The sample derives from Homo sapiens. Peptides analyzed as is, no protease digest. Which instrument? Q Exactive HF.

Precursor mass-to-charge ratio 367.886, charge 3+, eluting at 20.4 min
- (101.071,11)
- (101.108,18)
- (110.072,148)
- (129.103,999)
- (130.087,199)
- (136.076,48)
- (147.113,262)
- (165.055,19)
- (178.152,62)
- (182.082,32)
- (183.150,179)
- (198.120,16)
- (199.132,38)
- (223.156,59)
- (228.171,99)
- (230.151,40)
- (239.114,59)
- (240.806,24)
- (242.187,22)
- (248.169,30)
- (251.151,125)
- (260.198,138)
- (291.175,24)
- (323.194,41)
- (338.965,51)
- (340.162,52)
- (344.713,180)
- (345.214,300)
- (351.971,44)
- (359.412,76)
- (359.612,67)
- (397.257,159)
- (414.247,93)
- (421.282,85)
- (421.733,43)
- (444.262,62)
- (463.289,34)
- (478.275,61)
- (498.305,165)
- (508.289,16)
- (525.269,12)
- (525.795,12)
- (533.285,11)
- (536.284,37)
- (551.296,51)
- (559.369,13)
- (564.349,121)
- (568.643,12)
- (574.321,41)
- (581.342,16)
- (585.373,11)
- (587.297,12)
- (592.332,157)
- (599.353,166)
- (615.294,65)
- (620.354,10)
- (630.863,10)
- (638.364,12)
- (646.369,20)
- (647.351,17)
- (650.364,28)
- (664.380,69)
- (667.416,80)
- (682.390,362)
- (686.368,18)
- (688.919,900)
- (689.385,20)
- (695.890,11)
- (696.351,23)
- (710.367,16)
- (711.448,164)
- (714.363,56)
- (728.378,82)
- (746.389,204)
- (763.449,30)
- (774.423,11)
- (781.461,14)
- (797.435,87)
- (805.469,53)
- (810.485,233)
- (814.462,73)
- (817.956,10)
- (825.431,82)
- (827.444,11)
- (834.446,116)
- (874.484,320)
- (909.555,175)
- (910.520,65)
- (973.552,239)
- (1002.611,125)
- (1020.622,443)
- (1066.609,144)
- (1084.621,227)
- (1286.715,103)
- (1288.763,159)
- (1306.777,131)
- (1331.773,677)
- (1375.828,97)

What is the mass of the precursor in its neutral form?
Mass (neutral) 1100.636 Da, computed as (m/z − 1.00728) × 3.

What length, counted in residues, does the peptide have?
It has 9 residues.

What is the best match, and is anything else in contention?
KVKM[+15.9949]TTHLK (confidence 99%)

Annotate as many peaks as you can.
[(101.108, "a(1)+"), (110.072, "imm(H)"), (129.103, "y(1)-H2O+"), (130.087, "y(1)-NH3+"), (147.113, "y(1)+"), (199.132, "y(3)++"), (228.171, "b(2)+"), (242.187, "y(2)-H2O+"), (260.198, "y(2)+"), (291.175, "y(5)-H2O++"), (340.162, "int(TTH)"), (397.257, "y(3)+"), (421.733, "b(7)++"), (478.275, "b(8)++"), (498.305, "y(4)+"), (581.342, "y(5)-H2O+"), (599.353, "y(5)+"), (682.390, "y(6)-CH4SO+"), (728.378, "y(6)-H2O+"), (746.389, "y(6)+"), (810.485, "y(7)-CH4SO+"), (825.431, "b(7)-NH3+"), (874.484, "y(7)+"), (909.555, "y(8)-CH4SO+"), (973.552, "y(8)+")]

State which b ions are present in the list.
b2, b7 and b8.

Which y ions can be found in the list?
y1, y2, y3, y4, y5, y6, y7 and y8.

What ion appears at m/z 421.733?
m/z 421.733: b(7)++, the first 7 residues (KVKMTTH), charge 2+.